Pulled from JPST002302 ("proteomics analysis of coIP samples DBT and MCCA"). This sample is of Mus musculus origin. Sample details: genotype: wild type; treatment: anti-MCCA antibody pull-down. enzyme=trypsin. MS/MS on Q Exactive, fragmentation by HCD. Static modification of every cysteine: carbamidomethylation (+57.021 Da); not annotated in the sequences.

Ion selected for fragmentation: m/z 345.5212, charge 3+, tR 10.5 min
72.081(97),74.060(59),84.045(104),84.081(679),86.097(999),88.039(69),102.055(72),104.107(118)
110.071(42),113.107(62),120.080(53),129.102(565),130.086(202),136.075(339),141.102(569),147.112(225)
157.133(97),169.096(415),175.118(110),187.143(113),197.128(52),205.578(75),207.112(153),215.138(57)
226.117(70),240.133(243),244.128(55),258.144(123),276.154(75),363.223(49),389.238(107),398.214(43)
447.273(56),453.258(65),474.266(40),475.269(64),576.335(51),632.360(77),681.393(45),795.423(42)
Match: [Delta:H(2)C(2)]-AAAYDKLEK
Certainty: 80%
Neutral mass: 1033.542 Da
Annotated peaks: y1 (147.112), y1^2 (74.060), y2 (276.154), y3 (389.238), y5 (632.360), y6 (795.423), y6^2 (398.214), b2 (169.096), b3 (240.133), y1-H2O (129.102), y1-NH3 (130.086), y2-H2O (258.144), a2 (141.102), internal-DK (244.128), imm(E-H2O) (84.045), imm(K-NH3) (84.081), imm(L/I) (86.097), imm(D) (88.039), imm(E) (102.055), imm(Y) (136.075)